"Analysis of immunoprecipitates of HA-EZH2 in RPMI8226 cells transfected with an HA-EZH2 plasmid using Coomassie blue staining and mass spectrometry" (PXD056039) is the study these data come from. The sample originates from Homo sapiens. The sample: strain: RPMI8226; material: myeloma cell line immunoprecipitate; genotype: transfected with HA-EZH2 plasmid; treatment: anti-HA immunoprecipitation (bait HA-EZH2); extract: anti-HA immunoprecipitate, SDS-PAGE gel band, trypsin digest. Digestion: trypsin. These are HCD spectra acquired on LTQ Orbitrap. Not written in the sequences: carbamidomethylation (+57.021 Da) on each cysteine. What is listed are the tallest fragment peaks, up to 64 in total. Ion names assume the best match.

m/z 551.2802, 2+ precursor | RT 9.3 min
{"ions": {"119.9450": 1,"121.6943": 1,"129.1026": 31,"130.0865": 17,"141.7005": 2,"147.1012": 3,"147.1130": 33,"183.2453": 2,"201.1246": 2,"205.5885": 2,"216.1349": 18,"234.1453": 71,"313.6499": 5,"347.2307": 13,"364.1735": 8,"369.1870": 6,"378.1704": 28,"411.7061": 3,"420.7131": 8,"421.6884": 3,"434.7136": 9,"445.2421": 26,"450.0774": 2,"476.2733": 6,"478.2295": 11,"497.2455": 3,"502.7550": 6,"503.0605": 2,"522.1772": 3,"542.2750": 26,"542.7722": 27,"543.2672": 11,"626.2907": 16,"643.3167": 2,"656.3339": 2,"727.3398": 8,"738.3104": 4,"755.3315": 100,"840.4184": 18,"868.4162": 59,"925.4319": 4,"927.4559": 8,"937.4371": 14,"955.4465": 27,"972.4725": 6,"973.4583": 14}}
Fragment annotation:
147.1130,y1+
234.1453,y2+
347.2307,y3+
476.2733,y4+
445.2421,y7++
502.7550,y8++
369.1870,b3+
497.2455,b4+
626.2907,b5+
313.6499,b5++
755.3315,b6+
378.1704,b6++
868.4162,b7+
434.7136,b7++
955.4465,b8+
478.2295,b8++
129.1026,y1-H2O+
130.0865,y1-NH3+
216.1349,y2-H2O+
738.3104,b6-NH3+
937.4371,b8-H2O+
727.3398,a6+
840.4184,a7+
927.4559,a8+
542.2750,p-H2O++
542.7722,p-NH3++
201.1246,int(IS)
Assignment: PDRQEEISK
Confidence in the match: near certain
Mods: none
Molecular formula: C45H76N14O18
Calculated monoisotopic mass: 1100.5462 Da
Protein's organism: Homo sapiens
Observed mass: 1100.546 Da
Order taken from the database: none